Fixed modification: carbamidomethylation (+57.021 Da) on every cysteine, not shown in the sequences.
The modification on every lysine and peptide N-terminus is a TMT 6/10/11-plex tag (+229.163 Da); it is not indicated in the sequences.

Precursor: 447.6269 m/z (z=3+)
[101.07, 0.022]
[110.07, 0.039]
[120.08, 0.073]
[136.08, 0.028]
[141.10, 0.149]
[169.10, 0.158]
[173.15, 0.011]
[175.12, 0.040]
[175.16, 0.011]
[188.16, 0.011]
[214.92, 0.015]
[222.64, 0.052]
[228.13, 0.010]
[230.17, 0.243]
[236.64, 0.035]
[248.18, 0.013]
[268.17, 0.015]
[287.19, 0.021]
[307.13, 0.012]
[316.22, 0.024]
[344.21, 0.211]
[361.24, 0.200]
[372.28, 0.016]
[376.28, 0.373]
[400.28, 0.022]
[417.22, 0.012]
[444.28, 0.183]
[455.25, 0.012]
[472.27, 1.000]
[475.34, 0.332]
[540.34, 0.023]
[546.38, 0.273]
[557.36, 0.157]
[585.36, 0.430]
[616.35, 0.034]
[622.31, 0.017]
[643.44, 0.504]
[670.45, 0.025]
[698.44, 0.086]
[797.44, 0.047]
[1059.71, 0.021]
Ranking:
- NQLLPAVK 0.99
Mods: only the fixed ones
Formula: C56[13C]8H111N13[15N]2O15
Calculated monoisotopic mass: 1339.8593 Da
Share of listed intensity explained: 85%
Protein: CCR4-NOT transcription complex subunit 10 (CNOT10, Q9H9A5)
Organism: Homo sapiens
Observed mass: 1339.859 Da
Matched peaks: immonium Q 101.07; int. PA-28 141.10; int. PA 169.10; cleaved tag 230.17; int. PAV 268.17; a1 316.22; b1 344.21; y1 376.28; a2 444.28; b2-17 455.25; b2 472.27; y2 475.34; y3 546.38; a3 557.36; b3 585.36; y4 643.44; a4 670.45; b4 698.44

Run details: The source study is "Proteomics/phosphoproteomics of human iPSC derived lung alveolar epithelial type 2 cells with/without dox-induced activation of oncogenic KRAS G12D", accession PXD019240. Organism of origin: Homo sapiens. Sample conditions: strain: iPSC line with NKX2-1 GFP and SFTPC tdTomato reporters; material: iPSC-derived alveolar epithelial type 2 cells; genotype: doxycycline-inducible KRAS G12D in AAVS1; extract: whole proteome; tmt mix: doxycycline vs vehicle. The protease here was trypsin. Measured on Q Exactive HF-X. Note that fragments of known charge are reported as if singly charged.